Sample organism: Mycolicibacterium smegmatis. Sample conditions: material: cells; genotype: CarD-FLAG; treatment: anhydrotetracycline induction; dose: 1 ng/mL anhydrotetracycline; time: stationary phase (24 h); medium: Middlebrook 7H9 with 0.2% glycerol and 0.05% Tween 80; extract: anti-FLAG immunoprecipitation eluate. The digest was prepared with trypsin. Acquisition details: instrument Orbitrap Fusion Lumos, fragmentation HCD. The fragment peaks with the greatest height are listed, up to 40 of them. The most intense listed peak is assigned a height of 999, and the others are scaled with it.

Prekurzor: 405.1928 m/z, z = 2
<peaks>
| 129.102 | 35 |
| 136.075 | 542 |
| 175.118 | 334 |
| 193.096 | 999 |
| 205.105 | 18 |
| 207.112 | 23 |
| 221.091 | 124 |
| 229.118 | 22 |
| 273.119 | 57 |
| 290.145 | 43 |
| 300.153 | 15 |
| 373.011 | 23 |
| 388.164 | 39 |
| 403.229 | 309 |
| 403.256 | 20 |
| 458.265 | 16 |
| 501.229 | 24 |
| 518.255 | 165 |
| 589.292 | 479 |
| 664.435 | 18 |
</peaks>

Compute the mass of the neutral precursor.
Using (m/z − 1.00728) × 2, the mass is 808.371 Da.

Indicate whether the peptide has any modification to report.
No reportable modification.

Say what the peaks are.
y_1 (175.118) | y_2 (290.145) | y_3 (403.229) | y_4 (518.255) | y_5 (589.292) | b_2 (221.091) | y_2-NH3 (273.119) | y_4-NH3 (501.229) | a_2 (193.096) | internal DL (229.118) | internal ADL (300.153) | Imm-Y (136.075)

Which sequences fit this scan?
GYADLDR 98%